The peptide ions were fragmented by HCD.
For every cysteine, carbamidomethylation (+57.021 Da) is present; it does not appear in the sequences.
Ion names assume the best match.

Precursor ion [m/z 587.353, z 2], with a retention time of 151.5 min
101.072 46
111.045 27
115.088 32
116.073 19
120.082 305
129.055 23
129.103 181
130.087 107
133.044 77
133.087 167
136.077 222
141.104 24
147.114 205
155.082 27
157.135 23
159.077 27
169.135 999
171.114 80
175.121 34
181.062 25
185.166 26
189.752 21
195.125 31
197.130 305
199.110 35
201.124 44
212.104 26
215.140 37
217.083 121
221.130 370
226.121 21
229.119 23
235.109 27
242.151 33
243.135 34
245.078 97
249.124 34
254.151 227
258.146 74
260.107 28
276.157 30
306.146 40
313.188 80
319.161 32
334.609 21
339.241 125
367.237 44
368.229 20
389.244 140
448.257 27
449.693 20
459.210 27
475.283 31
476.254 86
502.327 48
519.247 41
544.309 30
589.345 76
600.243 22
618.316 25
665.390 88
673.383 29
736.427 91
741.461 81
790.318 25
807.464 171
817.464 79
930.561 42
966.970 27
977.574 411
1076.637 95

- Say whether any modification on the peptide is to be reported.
  The answer is no.

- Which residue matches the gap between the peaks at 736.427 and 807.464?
  The gap amounts to 71.037; the matching residue is alanine (A) at residue mass 71.037.

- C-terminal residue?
  Lysine [K].

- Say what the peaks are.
  y1 (147.11) | y2 (276.16) | y3 (389.24) | y4 (502.33) | y5 (665.39) | y6 (736.43) | y7 (807.46) | y9 (977.57) | y10 (1076.64) | b2 (197.13) | b3 (254.15) | b4 (367.24) | y1-H2O (129.10) | y1-NH3 (130.09) | y2-H2O (258.15) | a2 (169.14) | a4 (339.24) | internal-GL (171.11) | internal-LE-CO (215.14) | internal-AY (235.11) | internal-GLA (242.15) | internal-LE (243.14) | internal-AAY (306.15) | internal-GLAA (313.19) | immonium Y (136.08)

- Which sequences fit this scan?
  {"PVGLAAYILEK": "99%"}

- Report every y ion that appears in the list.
  y1, y2, y3, y4, y5, y6, y7, y9 and y10.

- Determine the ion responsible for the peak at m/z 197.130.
  For m/z 197.130, the assignment is b2: the first 2 residues (PV), charge 1+.

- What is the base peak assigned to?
  At m/z 169.135 the ion is a2, which denotes the first 2 residues (PV), charge 1+, minus CO.